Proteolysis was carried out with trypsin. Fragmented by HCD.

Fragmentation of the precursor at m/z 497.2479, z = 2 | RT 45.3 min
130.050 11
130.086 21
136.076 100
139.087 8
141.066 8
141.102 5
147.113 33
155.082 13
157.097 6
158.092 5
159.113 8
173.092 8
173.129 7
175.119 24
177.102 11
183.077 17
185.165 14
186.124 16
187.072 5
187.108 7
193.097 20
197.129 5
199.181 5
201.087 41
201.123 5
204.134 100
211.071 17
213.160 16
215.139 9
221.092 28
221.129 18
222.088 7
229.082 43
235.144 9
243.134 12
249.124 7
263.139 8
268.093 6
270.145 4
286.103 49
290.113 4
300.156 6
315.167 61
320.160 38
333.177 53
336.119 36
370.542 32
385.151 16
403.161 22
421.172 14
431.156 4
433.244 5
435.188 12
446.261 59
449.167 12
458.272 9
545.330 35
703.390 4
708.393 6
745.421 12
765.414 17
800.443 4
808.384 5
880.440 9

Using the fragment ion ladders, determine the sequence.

A precursor at m/z 497.2479 with charge 2+ means a neutral mass of 992.481 Da.

Reading from the C-terminal end, the y series starts at water plus a proton (19.018):
y1 147.113: +128.095 = K
y2 204.134: +57.021 = G
y3 333.177: +129.043 = E
y4 446.261: +113.084 = L/I
y5 545.330: +99.069 = V
y6 708.393: +163.063 = Y
y7 765.414: +57.021 = G
y8 880.440: +115.026 = D
End of the y ladder to MH+: 113.05 = A with the terminal +42.01

b ions: N-terminus first, starting mass one proton (1.007):
b2 229.082: +228.075 = a gap that may be M + P, or N + N (this step gives no order)
b3 286.103: +57.021 = G
b4 449.167: +163.064 = Y

Spectrum assigned to [Acetyl]-ADGYVLEGK (calc. 992.481 Da). These steps cannot tell L from I.

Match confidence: 0.99
Identified fragments: y1 147.113 | y2 204.134 | y3 333.177 | y4 446.261 | y5 545.330 | y6 708.393 | y7 765.414 | y8 880.440 | b2 229.082 | b3 286.103 | b4 449.167 | y1-NH3 130.086 | y2-H2O 186.124 | y2-NH3 187.108 | y3-H2O 315.167 | b2-H2O 211.071 | b3-H2O 268.093 | b4-H2O 431.156 | a2 201.087 | a4 421.172 | VL-CO internal 185.165 | EG internal 187.072 | GY-CO internal 193.097 | VL internal 213.160 | LE-CO internal 215.139 | GY internal 221.092 | YV-CO internal 235.144 | LE internal 243.134 | YV internal 263.139 | LEG internal 300.156 | GYV internal 320.160 | DGY internal 336.119 | GYVL internal 433.244 | DGYV internal 435.188 | imm Y 136.076